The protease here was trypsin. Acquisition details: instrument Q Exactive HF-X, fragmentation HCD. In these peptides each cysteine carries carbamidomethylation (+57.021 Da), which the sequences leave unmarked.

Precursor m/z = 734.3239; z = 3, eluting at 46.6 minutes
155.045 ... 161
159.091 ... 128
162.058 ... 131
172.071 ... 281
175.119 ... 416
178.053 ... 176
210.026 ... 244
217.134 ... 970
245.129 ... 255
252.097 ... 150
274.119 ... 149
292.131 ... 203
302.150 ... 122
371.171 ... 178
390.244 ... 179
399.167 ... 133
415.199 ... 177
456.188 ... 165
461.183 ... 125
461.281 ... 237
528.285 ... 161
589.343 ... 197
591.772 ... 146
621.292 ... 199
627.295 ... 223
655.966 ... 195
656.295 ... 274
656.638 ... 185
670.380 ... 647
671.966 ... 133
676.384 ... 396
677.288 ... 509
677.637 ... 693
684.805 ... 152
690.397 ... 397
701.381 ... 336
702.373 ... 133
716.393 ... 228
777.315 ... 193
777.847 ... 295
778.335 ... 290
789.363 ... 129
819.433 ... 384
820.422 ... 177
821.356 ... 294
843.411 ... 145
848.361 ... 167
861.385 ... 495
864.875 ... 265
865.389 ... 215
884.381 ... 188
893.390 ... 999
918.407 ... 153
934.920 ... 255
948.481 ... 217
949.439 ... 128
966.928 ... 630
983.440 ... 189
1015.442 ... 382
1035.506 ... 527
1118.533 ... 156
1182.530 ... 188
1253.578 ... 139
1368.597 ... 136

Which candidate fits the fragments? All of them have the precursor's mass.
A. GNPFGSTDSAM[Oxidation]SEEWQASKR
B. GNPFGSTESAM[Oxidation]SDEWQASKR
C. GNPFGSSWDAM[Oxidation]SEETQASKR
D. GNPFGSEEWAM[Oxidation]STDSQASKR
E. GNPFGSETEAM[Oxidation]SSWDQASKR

C (GNPFGSSWDAM[Oxidation]SEETQASKR). Looking at matched b and y ions, we get 10 for A, 12 for B, 21 for C, 11 for D and 10 for E.

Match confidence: 99%
Ion assignments:
175.119 y1+
390.244 y3+
461.281 y4+
589.343 y5+
690.397 y6+
819.433 y7+
948.481 y8+
1035.506 y9+
1182.530 y10+
591.772 y10++
1253.578 y11+
627.295 y11++
1368.597 y12+
684.805 y12++
777.847 y13++
821.356 y14++
864.875 y15++
893.390 y16++
966.928 y17++
1015.442 y18++
172.071 b2+
789.363 y14-CH4SO++
861.385 y16-CH4SO++
884.381 y16-H2O++
934.920 y17-CH4SO++
155.045 b2-NH3+
252.097 b3-NH3+
399.167 b4-NH3+
456.188 b5-NH3+
217.134 internal PF-CO
245.129 internal PF
274.119 internal SW
292.131 internal FGS
302.150 internal PFG
159.091 imm W